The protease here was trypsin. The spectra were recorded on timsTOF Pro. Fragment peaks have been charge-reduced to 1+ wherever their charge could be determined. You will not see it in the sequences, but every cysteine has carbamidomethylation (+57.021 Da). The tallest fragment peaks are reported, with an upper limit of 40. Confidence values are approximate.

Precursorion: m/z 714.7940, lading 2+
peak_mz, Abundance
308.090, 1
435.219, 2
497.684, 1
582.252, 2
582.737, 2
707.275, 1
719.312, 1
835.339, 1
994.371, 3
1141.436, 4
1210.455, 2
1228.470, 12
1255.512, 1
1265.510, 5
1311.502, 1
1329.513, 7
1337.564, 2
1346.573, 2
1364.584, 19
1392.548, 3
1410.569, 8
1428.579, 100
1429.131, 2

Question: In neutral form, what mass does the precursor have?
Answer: With 1.00728 as the proton mass, (m/z − 1.00728) × 2 = 1427.573 Da.

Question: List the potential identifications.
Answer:
  VTSFCDHM[Oxidation]SNSK [very strong, 99%]

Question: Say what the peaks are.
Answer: 582.252 = y5, 719.312 = y6, 1141.436 = y9, 1228.470 = y10, 1329.513 = y11, 435.219 = b4, 994.371 = b8, 497.684 = b8++, 1210.455 = y10-H2O, 1265.510 = y11-CH4SO, 1311.502 = y11-H2O, 1428.579 = prec

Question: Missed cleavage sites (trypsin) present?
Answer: No site was missed.

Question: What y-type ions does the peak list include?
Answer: y5, y6, y9, y10 and y11.

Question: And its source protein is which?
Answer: Complement C1q subcomponent subunit C (C1qc, P31722), residues 189 to 200.